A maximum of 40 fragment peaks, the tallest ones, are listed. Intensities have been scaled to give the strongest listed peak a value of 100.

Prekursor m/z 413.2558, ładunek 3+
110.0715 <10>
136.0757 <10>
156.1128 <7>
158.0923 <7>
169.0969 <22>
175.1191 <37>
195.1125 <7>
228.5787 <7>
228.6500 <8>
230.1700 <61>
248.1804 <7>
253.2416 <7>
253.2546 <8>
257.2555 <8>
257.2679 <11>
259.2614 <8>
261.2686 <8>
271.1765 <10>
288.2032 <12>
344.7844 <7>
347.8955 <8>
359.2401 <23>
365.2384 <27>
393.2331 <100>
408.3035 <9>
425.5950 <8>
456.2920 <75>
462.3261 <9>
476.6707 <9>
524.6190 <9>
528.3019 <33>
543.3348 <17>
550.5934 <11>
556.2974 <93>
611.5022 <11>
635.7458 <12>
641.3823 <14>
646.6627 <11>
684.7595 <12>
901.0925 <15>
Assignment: (tmt)-YYILPAIR - 0.99
Mods: a TMT 6/10/11-plex tag on the N-terminus; Molecular formula: C58[13C]4H97N12[15N]O13; Precursor error: +1.8 ppm; Measured neutral mass: 1236.746 Da; Stretches of unproven order: none
Ion assignments: 175.1191 (y1), 288.2032 (y2), 359.2401 (y3), 456.2920 (y4), 228.6500 (y4^2), 393.2331 (b1), 556.2974 (b2), 158.0923 (y1-NH3), 271.1765 (y2-NH3), 365.2384 (a1), 528.3019 (a2), 641.3823 (a3), 169.0969 (int PA), 136.0757 (Imm-Y), 230.1700 (tag ion)

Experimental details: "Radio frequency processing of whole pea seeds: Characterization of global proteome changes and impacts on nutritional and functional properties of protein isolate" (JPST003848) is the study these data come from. Material from Lathyrus oleraceus subsp. oleraceus was analysed. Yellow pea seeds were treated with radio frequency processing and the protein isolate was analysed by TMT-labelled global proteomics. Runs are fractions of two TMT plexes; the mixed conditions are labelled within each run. Digest: trypsin. Run on Q Exactive.